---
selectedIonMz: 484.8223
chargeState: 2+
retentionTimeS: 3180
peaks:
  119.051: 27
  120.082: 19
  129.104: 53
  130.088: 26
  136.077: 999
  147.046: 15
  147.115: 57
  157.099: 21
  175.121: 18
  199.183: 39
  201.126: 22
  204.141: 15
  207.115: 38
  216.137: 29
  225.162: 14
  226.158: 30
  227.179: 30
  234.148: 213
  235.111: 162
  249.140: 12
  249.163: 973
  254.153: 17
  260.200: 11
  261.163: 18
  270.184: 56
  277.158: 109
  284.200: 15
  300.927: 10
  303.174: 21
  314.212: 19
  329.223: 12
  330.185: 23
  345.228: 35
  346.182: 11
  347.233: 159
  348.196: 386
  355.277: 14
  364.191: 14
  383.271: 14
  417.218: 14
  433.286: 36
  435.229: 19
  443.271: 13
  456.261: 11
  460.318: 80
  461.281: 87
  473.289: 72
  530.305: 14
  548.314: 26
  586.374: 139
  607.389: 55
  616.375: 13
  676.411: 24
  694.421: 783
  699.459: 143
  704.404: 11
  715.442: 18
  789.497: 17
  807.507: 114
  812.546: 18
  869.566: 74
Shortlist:
1) VGILLQGLR: 90%
Monoisotopic mass: 967.6179 Da
Error: +12.6 ppm
Backbone bonds with an ion: 7 of 8
Measured neutral mass: 967.630 Da
Stretches of unproven order: G7-L8
Fragment ions: 175.12 [y(1) +R], 345.23 [y(3) +GL], 473.29 [y(4) +Q], 586.37 [y(5) +L], 699.46 [y(6) +L], 812.55 [y(7) +I], 869.57 [y(8) +G], 157.10 [b(2) +VG], 270.18 [b(3) +I], 383.27 [b(4) +L], 456.26 [y(4)-NH3], 607.39 [b(6)-NH3], 129.10 [a(2)], 355.28 [a(4)]

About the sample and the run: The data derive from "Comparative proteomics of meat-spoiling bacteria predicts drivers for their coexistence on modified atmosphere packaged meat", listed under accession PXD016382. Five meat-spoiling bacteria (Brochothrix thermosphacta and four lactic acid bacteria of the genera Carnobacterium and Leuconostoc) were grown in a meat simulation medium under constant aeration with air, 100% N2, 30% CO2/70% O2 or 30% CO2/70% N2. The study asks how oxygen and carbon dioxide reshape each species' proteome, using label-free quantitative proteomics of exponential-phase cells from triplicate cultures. Digestion was done with trypsin. Fragmentation was carried out by HCD, with Q Exactive HF-X as the instrument.